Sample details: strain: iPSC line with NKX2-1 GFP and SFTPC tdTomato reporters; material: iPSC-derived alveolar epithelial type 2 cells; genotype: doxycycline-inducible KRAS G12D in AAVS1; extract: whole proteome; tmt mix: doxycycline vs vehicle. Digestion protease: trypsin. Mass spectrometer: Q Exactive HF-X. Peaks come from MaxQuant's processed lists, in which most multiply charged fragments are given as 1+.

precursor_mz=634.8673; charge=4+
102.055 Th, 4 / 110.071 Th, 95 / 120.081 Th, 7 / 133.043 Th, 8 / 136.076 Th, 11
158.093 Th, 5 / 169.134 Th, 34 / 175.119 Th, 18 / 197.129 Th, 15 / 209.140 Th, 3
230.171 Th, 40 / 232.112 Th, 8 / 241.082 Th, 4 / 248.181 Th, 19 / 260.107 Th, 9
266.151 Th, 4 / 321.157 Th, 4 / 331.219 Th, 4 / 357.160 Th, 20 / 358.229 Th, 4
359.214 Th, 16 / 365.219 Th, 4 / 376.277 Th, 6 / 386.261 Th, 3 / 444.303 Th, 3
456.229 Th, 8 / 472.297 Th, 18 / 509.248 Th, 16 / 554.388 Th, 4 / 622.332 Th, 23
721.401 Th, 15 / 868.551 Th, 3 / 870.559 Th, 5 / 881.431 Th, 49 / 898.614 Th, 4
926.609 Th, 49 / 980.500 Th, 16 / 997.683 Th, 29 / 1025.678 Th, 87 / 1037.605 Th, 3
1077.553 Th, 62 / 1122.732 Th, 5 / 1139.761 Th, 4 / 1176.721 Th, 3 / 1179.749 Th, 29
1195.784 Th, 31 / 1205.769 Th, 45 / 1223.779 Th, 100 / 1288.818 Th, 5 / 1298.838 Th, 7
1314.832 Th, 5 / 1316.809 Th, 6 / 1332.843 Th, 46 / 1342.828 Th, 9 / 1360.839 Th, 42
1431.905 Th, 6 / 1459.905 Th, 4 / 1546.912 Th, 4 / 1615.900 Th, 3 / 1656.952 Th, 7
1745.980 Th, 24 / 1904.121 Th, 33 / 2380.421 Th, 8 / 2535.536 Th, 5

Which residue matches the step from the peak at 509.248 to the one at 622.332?
Observed 113.084, residue mass 113.084, matched to leucine or isoleucine (L/I).

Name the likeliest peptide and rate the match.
{"[+229.1629]-ELPK[+229.1629]VPTHVPVC[+57.0215]VLGNYR": "99%"}

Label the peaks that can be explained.
102.055  imm E
110.071  imm H
133.043  imm C(cam)
136.076  imm Y
158.093  y1-17
169.134  VP-28 internal
175.119  y1
197.129  VP internal
230.171  intact tag
232.112  VC[+57.0215]-28 internal
260.107  VC[+57.0215] internal
321.157  y2-17
331.219  a1
357.160  PVC[+57.0215] internal
359.214  b1
444.303  a2
456.229  VPVC[+57.0215] internal
472.297  b2
509.248  y4
554.388  PK[+229.1629]V internal
622.332  y5
721.401  y6
881.431  y7
898.614  a4
926.609  b4
980.500  y8
997.683  a5
1025.678  b5
1077.553  y9
1122.732  b6
1195.784  a7
1205.769  b7-18
1223.779  b7
1332.843  a8
1342.828  b8-18
1360.839  b8
1431.905  a9
1459.905  b9